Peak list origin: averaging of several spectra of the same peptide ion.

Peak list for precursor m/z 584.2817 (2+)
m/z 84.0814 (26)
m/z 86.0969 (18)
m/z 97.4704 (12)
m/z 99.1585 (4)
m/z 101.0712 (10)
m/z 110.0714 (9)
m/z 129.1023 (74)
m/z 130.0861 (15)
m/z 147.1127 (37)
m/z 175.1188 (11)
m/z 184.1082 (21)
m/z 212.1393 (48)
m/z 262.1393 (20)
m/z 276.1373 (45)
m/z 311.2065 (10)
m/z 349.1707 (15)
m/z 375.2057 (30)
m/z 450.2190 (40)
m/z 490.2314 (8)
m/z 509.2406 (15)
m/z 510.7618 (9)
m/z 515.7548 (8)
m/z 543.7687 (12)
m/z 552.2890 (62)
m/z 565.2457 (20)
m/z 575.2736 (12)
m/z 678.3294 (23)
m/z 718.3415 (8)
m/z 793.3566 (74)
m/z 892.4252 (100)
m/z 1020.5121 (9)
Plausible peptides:
1. M(ox)KVDIDTSDK: secure
Explained intensity: 87%
Peak labels: 147.1127 = y1, 262.1393 = y2, 349.1707 = y3, 450.2190 = y4, 565.2457 = y5, 678.3294 = y6, 793.3566 = y7, 892.4252 = y8, 1020.5121 = y9, 510.7618 = y9^2, 276.1373 = b2, 375.2057 = b3, 490.2314 = b4, 718.3415 = b6, 129.1023 = y1-18, 130.0861 = y1-17, 212.1393 = b2-64, 311.2065 = b3-64, 552.2890 = prec-64^2, 575.2736 = prec-18^2, 84.0814 = imm. K-17, 86.0969 = imm. L/I

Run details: Source organism: Escherichia coli. MS/MS fragmentation: HCD.